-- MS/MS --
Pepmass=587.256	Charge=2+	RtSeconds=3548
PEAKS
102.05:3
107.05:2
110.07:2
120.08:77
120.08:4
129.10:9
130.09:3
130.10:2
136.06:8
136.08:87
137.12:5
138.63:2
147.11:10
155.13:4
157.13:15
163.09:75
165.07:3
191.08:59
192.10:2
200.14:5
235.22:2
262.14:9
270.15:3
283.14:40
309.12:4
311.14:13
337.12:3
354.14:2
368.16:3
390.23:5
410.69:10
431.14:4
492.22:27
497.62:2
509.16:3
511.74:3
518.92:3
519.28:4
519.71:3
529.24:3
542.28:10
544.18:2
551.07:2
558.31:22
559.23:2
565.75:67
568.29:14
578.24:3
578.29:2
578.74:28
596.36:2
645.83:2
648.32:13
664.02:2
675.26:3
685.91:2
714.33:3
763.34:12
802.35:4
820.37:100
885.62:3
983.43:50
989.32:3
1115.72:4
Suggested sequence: [+43.0058]-FYGDEEKDK
ID confidence: almost certain
Taxon: Homo sapiens | Order not fixed by the main ion series: none
Peak assignments:
820.37 → y(7)
136.08 → Imm-Y
120.08 → Imm-F
163.09 → a(1)
191.08 → b(1)
983.43 → y(8)
578.74 → parent-NH3++
492.22 → y(8)++
648.32 → y(5)
763.34 → y(6)
410.69 → y(7)++
147.11 → y(1)
129.10 → y(1)-H2O
262.14 → y(2)
390.23 → y(3)
802.35 → y(7)-H2O
519.28 → y(4)
431.14 → internal GDEE
130.09 → y(1)-NH3
102.05 → Imm-E
354.14 → b(2)

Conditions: The biological material was derived from Homo sapiens. Conditions of this sample: material: cells; strain: 143B.TK- and its rho0 derivative (mixed); method: SILAC labelling, Q Exactive; silac mix: rho0 cells versus parental 143B.TK- cells; fraction: pH 6. Peptides were produced with trypsin as the protease. Fragmentation = HCD.